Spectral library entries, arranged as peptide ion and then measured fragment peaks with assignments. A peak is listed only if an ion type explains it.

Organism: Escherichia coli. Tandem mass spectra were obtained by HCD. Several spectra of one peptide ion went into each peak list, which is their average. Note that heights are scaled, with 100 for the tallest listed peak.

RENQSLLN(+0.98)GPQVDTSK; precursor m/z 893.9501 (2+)
mz=101.071; I=8; id=imm Q
mz=129.102; I=26; id=y1-H2O
mz=130.087; I=17; id=y1-NH3
mz=147.113; I=35; id=y1
mz=155.082; I=6; id=int. GP
mz=189.087; I=5; id=int. TS
mz=198.124; I=7; id=int. PQ-CO
mz=201.124; I=6; id=int. SL
mz=216.135; I=12; id=y2-H2O
mz=226.119; I=25; id=int. PQ
mz=234.145; I=45; id=y2
mz=269.125; I=8; id=b2-NH3
mz=283.141; I=10; id=int. GPQ
mz=286.152; I=7; id=b2
mz=317.183; I=5; id=y3-H2O
mz=325.188; I=6; id=int. PQV
mz=335.193; I=39; id=y3
mz=382.210; I=6; id=int. GPQV
mz=398.167; I=8; id=int. N(+0.98)GPQ
mz=400.194; I=5; id=b3
mz=432.210; I=9; id=y4-H2O
mz=440.215; I=12; id=int. PQVD
mz=450.220; I=33; id=y4
mz=500.259; I=6; id=a4
mz=528.253; I=10; id=b4
mz=549.289; I=16; id=y5
mz=587.293; I=6; id=a5
mz=597.278; I=5; id=b5-H2O
mz=615.286; I=15; id=b5
mz=700.374; I=18; id=a6
mz=728.369; I=35; id=b6
mz=774.401; I=8; id=y7
mz=813.460; I=28; id=a7
mz=824.429; I=7; id=b7-NH3
mz=831.421; I=23; id=y8
mz=841.454; I=46; id=b7
mz=939.455; I=18; id=b8-NH3
mz=946.451; I=9; id=y9
mz=956.481; I=100; id=b8
mz=985.512; I=9; id=a9
mz=996.480; I=7; id=b9-NH3
mz=1013.502; I=53; id=b9
mz=1210.621; I=13; id=a11
mz=1238.618; I=18; id=b11
mz=1309.690; I=15; id=a12
mz=1337.692; I=5; id=b12
mz=1452.712; I=18; id=b13
Assignment confidence: very strong, 99%